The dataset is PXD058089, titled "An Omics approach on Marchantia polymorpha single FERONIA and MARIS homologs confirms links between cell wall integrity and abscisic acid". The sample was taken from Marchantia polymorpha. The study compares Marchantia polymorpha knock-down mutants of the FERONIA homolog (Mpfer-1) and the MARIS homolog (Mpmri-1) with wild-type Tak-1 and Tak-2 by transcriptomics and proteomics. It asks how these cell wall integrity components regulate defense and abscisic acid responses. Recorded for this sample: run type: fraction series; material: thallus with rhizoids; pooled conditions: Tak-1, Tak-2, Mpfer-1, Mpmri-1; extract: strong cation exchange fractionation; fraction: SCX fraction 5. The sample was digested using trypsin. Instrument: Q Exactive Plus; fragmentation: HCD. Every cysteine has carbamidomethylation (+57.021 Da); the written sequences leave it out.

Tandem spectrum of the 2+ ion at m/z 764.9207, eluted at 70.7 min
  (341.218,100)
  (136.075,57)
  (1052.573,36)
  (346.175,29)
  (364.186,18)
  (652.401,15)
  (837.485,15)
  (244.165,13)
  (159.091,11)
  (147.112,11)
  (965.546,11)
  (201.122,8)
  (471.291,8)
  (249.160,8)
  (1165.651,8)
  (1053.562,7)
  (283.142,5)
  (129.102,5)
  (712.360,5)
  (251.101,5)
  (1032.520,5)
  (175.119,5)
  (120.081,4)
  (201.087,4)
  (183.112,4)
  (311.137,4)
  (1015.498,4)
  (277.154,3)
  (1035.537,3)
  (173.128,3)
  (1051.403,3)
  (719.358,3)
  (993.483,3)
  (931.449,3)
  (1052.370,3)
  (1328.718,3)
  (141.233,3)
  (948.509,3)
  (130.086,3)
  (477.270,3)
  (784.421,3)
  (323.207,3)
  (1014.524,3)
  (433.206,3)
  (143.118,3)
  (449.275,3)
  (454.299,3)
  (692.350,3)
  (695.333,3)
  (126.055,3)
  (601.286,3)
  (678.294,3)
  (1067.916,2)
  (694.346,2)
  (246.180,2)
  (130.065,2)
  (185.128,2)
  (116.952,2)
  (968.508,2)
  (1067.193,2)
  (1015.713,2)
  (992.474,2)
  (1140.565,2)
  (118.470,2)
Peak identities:
mz,ion
129.102,y1-18
130.086,y1-17
136.075,immonium Y
147.112,y1
173.128,a2
183.112,b2-18
201.122,b2
244.165,y2
249.160,internal YL-28
251.101,internal SY
277.154,internal YL
283.142,internal ANP
323.207,y3-18
341.218,y3
346.175,b3-18
364.186,b3
449.275,a4
454.299,y4
477.270,b4
652.401,y6
837.485,y8
948.509,y9-17
965.546,y9
1035.537,y10-17
1052.573,y10
1165.651,y11
1328.718,y12
Hits:
1. LSYLSQANPTLPPK [99%]
Formula: C70H113N17O21 | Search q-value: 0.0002 | Protein: Anaphase-promoting complex subunit 4 WD40 domain-containing protein (AXG93_4448s1090, A0A176VCS9) | Location: 339-352 | Neutral mass: 1527.827 Da